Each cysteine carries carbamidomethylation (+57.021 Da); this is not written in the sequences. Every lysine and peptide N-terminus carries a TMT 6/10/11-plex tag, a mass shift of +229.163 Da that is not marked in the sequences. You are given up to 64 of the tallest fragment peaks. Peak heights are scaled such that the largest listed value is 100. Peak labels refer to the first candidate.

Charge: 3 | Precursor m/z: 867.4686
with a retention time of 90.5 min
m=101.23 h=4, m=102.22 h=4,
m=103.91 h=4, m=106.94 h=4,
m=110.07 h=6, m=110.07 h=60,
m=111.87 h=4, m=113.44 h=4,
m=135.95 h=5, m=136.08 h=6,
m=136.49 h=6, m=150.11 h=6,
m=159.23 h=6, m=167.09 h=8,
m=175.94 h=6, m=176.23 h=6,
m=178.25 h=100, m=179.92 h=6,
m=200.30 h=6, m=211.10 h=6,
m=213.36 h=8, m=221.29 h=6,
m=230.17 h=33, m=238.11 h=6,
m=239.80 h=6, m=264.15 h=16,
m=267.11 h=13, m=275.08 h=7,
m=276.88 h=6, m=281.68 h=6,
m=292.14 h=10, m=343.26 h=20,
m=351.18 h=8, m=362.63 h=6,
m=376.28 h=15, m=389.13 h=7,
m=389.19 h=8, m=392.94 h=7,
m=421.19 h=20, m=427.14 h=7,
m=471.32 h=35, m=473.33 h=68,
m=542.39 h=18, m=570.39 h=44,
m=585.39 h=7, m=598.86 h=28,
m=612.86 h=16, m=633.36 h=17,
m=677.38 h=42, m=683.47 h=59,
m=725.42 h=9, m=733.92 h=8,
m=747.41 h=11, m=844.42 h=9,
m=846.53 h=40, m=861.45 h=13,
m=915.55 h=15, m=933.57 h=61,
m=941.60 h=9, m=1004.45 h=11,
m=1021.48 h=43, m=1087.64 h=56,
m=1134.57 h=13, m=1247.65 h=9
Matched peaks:
y1: 376.28
y2: 473.33
y3: 633.36
y4: 747.41
y5: 861.45
y6: 1021.48
y7: 1134.57
y8: 1247.65
b1: 343.26
b2: 471.32
b3: 570.39
b4: 683.47
b5: 846.53
b6: 933.57
b8: 1087.64
b9(2+): 612.86
b10(2+): 677.38
b11(2+): 733.92
y5-17: 844.42
y6-17: 1004.45
b6-18: 915.55
a3: 542.39
int(HE): 267.11
int(CN): 275.08
int(PGH): 292.14
int(CNN): 389.13
int(PGHE): 421.19
imm(H): 110.07
imm(Y): 136.08
cleaved tag: 230.17
Likeliest peptide: LQVIYSPGHELICNNCPK (99%)
Calculated mass: 2599.3656 Da | Share of listed intensity explained: 70% | Bond coverage: 16 of 17 | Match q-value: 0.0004 | Protein's organism: Desulfitobacterium hafniense | Observed mass: 2599.384 Da | Stretches of unproven order: P7-G8

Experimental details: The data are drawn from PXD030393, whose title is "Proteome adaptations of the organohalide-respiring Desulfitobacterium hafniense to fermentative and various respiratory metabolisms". Material from Desulfitobacterium hafniense DCB-2 was analysed. Sample details: strain: DCB-2; material: cells; extract: OFF-Gel peptide fraction; fraction: 09. Enzyme: trypsin. These are HCD spectra acquired on Orbitrap Fusion Lumos.